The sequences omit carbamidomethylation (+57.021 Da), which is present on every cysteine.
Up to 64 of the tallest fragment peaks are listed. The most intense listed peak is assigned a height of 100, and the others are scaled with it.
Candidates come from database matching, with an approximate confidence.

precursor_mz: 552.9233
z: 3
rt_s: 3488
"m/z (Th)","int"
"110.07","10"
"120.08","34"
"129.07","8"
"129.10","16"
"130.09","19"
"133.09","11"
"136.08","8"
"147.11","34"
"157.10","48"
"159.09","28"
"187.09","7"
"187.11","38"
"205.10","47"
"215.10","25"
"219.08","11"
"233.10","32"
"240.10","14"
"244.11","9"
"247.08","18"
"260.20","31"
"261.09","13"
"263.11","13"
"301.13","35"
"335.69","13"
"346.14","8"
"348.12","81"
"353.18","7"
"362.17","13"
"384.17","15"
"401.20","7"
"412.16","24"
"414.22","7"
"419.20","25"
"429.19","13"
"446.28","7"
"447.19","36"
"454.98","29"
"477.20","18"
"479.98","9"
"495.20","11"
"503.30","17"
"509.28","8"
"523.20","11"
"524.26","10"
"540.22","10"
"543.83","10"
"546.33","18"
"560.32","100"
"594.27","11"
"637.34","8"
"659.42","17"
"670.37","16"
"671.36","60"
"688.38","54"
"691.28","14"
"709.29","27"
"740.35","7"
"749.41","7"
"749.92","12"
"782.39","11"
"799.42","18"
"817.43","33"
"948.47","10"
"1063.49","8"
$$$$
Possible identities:
  TMDVFDMEQGGWLK 99%
Chemical formula: C73H109N17O23S2; Monoisotopic mass: 1655.7324 Da; Mass error: +9.5 ppm; Backbone bonds with an ion: 12 of 13; Taxon: Homo sapiens; Observed mass: 1655.748 Da; Residues whose order the peaks leave open: T1-M2
Peak annotations: Imm-F = 120.08, y1-H2O = 129.10, y1-NH3 = 130.09, y1 = 147.11, Imm-W = 159.09, internal-DV-CO = 187.11, a2 = 205.10, internal-DV = 215.10, internal-MD-CO = 219.08, b2 = 233.10, internal-GW = 244.11, internal-MD = 247.08, y2 = 260.20, internal-ME = 261.09, internal-FD = 263.11, internal-GGW = 301.13, internal-MDV = 346.14, b3 = 348.12, internal-DVF = 362.17, internal-GGWL = 414.22, a4 = 419.20, b4-H2O = 429.19, y3 = 446.28, b4 = 447.19, internal-DVFD = 477.20, y4 = 503.30, y5 = 560.32, b5 = 594.27, y6-NH3 = 671.36, y6 = 688.38, b6-H2O = 691.28, b6 = 709.29, y7-H2O = 799.42, y7 = 817.43, y8 = 948.47, y9 = 1063.49

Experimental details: This sample is of Homo sapiens origin. Digestion of the proteins employed trypsin. Fragmentation = HCD.